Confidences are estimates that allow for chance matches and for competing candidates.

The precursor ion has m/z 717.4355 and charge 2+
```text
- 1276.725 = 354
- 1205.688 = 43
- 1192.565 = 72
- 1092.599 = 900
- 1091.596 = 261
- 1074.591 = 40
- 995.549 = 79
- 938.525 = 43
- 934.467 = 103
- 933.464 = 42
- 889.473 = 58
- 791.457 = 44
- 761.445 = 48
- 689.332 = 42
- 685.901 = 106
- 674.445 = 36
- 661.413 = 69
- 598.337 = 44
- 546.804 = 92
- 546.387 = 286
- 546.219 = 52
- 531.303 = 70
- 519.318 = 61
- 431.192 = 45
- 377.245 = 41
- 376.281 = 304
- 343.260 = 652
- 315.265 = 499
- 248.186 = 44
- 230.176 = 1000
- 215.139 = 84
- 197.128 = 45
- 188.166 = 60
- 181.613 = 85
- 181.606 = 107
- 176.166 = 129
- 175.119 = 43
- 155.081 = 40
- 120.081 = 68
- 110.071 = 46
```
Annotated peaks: {"120.081": "imm F", "315.265": "a1", "343.260": "b1", "376.281": "y1", "546.387": "y3", "661.413": "y4", "1074.591": "y8-17", "1091.596": "y8"}
Sequence: (tmt)-IPGFEDGIK(tmt)
Estimated confidence: 90%
Precursor mass error: +16.2 ppm; Matched intensity: 35%; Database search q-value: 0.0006; From protein: Trigger factor (tig, P0A851); Position in protein: 195-203; Protein's organism: Escherichia coli; Precursor neutral mass: 1432.856 Da

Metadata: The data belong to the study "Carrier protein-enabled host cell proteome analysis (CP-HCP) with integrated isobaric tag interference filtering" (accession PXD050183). The sample is from Escherichia coli. Sample conditions: strain: DH5-alpha; material: cell lysate digest; medium: LB broth. Digestion of the proteins employed trypsin. The instrument in this experiment was Orbitrap Fusion; ions were fragmented by HCD.